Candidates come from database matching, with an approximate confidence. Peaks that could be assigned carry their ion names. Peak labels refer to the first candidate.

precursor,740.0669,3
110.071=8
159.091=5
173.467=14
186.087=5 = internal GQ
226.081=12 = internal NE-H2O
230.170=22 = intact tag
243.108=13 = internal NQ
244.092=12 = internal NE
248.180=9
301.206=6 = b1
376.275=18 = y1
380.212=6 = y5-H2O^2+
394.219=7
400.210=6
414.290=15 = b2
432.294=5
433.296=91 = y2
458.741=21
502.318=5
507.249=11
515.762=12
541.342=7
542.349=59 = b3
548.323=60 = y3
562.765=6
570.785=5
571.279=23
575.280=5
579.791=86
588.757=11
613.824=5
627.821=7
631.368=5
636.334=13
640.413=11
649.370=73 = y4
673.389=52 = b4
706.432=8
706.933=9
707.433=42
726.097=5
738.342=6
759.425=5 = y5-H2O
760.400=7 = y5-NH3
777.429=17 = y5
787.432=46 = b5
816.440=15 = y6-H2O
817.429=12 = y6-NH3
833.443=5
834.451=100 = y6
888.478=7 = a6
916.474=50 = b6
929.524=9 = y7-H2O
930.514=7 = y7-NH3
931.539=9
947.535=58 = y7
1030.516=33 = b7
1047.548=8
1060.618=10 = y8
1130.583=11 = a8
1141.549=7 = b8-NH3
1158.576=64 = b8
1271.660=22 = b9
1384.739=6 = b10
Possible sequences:
1. (+229.16)-ALQMNENQILGQTN(+0.98)GK(+229.16) (confidence 99%)
Modified residues: a TMT 6/10/11-plex tag on the N-terminus, deamidation on N14 and a TMT 6/10/11-plex tag on K16 | Elemental formula: C88[13C]8H162N24[15N]2O31S | Theoretical neutral mass: 2217.1829 Da | Error: -1.8 ppm | Share of listed intensity explained: 71% | Bonds covered: 15 of 15 | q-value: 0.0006 | From protein: Fatty acid synthase subunit alpha (CTHT_0037740, G0S866) | Taxon: Chaetomium thermophilum | Stretches of unproven order: none

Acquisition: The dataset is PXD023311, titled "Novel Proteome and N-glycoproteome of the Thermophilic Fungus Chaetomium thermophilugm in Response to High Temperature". The sample under study is from Thermochaetoides thermophila. Conditions of this sample: strain: CGMCC 3.17990; material: mycelium; medium: CCM medium; time: 3 days growth; temperature: 30, 50 and 55 °C mixed in one TMT set; fraction: 1. Proteolysis was carried out with trypsin. Fragmentation by HCD; spectra measured on Q Exactive Plus.